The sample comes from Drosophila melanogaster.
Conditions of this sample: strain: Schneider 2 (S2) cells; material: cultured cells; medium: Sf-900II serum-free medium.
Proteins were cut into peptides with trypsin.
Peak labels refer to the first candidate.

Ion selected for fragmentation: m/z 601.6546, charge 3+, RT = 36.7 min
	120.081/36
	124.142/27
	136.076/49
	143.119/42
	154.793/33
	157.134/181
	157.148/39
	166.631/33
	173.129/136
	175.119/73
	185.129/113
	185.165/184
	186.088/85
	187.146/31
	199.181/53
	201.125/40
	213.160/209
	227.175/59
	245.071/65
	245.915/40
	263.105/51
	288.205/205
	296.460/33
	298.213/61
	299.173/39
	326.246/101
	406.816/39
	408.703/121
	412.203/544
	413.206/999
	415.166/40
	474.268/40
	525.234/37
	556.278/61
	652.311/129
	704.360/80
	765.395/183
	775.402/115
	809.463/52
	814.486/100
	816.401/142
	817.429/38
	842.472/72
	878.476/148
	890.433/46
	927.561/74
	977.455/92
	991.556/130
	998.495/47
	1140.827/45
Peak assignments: 175.119 is y(1), 288.205 is y(2), 474.268 is y(4), 704.360 is y(6), 775.402 is y(7), 890.433 is y(8), 977.455 is y(9), 185.129 is b(2), 298.213 is b(3), 157.134 is a(2)
Best hit: AILVTNLTSDATEADLR
Assignment confidence: very strong, 99%
Not ruled out: nothing close
Monoisotopic mass: 1801.9422 Da
Share of listed intensity explained: 19%
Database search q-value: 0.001
Organism: Drosophila melanogaster
Order not shown by the fragments: A1-I2, V4-T8, T12-E13, A14-D15
Likely also present: VLLLLTM[+15.9949]TQR, charge 2, m/z 602.36; its peaks: 213.160 is b(2), 326.246 is b(3), 652.311 is y(5), 765.395 is y(6), 878.476 is y(7)